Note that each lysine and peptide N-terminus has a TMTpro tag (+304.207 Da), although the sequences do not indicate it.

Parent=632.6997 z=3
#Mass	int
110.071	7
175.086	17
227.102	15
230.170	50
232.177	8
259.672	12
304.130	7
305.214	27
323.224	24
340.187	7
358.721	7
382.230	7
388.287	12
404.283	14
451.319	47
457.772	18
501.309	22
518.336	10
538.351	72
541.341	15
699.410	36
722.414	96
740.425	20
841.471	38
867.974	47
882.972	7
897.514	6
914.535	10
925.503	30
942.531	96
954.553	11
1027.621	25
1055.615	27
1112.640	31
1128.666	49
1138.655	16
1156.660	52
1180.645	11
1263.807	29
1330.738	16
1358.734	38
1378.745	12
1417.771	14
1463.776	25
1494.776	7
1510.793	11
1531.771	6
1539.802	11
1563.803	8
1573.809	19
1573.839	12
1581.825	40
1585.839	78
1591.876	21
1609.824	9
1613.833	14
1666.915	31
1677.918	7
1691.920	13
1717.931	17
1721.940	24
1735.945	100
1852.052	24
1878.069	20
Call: GRPTPEITW(+15.99)SK
Match confidence: 90%
Formula: C73[13C]14H140N18[15N]4O24; Error: +0.6 ppm; Intensity explained: 50%; Backbone bonds with an ion: 7 of 10; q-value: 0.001; Protein's organism: Mus musculus; Order taken from the database: G1-R2, P3-T4, P5-E6
Marked peaks: 722.414 y3-H2O; 942.531 b6; 538.351 y2; 1156.660 b8; 1128.666 a8; 451.319 y1; 841.471 y4; 1358.734 b9; 699.410 b4-NH3; 925.503 b6-NH3; 305.214 cleaved tag; 1055.615 b7; 1027.621 a7; 501.309 b2-NH3; 740.425 y3; 1330.738 a9; 1138.655 b8-H2O; 227.102 int(PE); 1378.745 y9; 259.672 b2^2; 954.553 y5; 1180.645 y7; 914.535 a6; 518.336 b2; 340.187 int(PEI); 358.721 b4^2; 304.130 int(TW(+15.99))

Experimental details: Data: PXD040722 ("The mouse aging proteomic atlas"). The sample was obtained from Mus musculus. Sample details: strain: C57BL/6J; genotype: wild type; mixed in run: ages 6, 15, 24 and 30 months. The peptides come from proteins digested with trypsin. MS used: Orbitrap Fusion Lumos.